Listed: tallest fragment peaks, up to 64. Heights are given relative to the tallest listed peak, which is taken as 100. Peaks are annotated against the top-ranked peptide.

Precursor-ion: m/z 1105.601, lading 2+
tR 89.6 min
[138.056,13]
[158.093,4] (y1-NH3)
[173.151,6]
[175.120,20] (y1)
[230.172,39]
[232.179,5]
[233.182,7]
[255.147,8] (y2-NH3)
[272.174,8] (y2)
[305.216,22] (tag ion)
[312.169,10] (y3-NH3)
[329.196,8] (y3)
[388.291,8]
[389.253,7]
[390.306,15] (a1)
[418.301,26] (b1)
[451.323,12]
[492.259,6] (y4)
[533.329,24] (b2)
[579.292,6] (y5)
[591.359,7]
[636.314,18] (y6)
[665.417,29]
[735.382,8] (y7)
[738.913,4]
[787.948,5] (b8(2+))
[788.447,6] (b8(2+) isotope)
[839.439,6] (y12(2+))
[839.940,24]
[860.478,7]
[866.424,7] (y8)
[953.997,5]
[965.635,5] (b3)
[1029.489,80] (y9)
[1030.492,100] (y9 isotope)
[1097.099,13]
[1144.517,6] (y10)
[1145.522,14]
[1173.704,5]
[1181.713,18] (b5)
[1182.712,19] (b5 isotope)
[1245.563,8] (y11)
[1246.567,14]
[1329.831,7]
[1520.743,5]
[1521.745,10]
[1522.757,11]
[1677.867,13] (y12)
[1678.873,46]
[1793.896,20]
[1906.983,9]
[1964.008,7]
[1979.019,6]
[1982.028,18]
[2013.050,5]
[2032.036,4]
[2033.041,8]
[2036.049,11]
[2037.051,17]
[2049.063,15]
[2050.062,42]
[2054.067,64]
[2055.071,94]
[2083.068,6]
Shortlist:
1. [+304.2071]-IDK[+304.2071]TDYMVGSYGPR (very high, 99%)
Calculated mass: 2209.1698 Da; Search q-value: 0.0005; Protein: Rho GDP-dissociation inhibitor 1 (Arhgdia, Q99PT1); Residues: 139-152; Species: Mus musculus; Measured neutral mass: 2209.187 Da; Order not fixed by the main ion series: none

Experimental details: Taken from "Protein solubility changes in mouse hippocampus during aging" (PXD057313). The sample is from Mus musculus. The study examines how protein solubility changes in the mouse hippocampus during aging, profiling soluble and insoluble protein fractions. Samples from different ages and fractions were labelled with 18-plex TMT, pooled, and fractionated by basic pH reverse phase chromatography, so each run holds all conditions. Recorded for this sample: run type: fraction series; material: hippocampus; fraction: 9. Peptides were generated by digestion with trypsin. MS/MS on Orbitrap Exploris 480, fragmentation by HCD.